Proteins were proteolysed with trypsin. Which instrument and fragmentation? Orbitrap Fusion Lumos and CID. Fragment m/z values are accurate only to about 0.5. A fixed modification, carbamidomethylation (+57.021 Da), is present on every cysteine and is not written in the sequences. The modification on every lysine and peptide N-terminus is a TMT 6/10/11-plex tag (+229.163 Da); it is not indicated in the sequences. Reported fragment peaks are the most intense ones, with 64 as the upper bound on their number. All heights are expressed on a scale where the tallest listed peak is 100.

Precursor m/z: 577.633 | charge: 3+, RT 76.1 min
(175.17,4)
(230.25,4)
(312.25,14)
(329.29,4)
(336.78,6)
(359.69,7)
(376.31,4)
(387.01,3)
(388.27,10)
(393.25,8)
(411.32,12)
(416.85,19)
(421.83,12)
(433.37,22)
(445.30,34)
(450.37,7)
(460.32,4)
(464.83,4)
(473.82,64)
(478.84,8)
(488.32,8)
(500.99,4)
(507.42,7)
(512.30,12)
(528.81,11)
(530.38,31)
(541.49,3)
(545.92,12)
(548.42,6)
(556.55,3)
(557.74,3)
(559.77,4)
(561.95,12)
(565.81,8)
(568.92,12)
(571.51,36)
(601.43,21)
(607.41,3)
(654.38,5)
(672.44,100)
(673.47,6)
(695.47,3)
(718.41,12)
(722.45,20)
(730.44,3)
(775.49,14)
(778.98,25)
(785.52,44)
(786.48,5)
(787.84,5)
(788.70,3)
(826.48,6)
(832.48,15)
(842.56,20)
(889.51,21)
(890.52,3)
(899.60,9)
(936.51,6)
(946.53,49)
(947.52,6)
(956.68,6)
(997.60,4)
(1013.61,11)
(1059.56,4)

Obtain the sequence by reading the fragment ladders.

Precursor neutral mass is 1729.877 Da (m/z 577.633, charge state 3+).

y ladder, read from the C-terminal end, beginning with water plus a proton (19.018):
y1 175.17: +156.15 = R
y2 312.25: +137.08 = H
y3 411.32: +99.07 = V
y5 718.41: +307.09 = a gap that fits C(+57.02) + F, or C(+57.02) + M(+15.99) (order open)
y6 775.49: +57.08 = G
y7 832.48: +56.99 = G
y8 889.51: +57.03 = G
y9 946.53: +57.02 = G
y10 1059.56: +113.03 = L/I
From the last y ion up to MH+: 671.32 = an unread stretch

b series from the N-terminal end, starting value H+ (1.007):
b2 488.32: +487.31 = tentatively E + E, after taking off the terminal +229.16
b3 601.43: +113.11 = L/I
b4 672.44: +71.01 = A
b5 785.52: +113.08 = L/I
b6 842.56: +57.04 = G
b7 899.60: +57.04 = G
b8 956.68: +57.08 = G
b9 1013.61: +56.93 = G

So far the sequence reads {487.31}LALGGGG{307.09}VHR, with masses in place of the unread parts. Mass does not tell L from I, so L stands for either.

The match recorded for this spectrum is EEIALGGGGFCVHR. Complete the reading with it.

Gap 487.31 -> (+229.16)-EE (487.248)
Gap 307.09 -> FC(+57.02) (307.099)
Calculated mass 1729.877 Da; observed 1729.877 Da.

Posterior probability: 0.99
Annotation:
y1	175.17
y2	312.25
y6^2	388.27
y3	411.32
y7^2	416.85
b6^2	421.83
y8^2	445.30
b7^2	450.37
a2	460.32
y9^2	473.82
b8^2	478.84
b2	488.32
b9^2	507.42
y10^2	530.38
y11^2	565.81
b3	601.43
b4-H2O	654.38
b4	672.44
b4 isotope	673.47
y5	718.41
y6	775.49
b13^2	778.98
b5	785.52
b5 isotope	786.48
y7	832.48
b6	842.56
y8	889.51
y8 isotope	890.52
b7	899.60
y9	946.53
y9 isotope	947.52
b8	956.68
b9	1013.61
y10	1059.56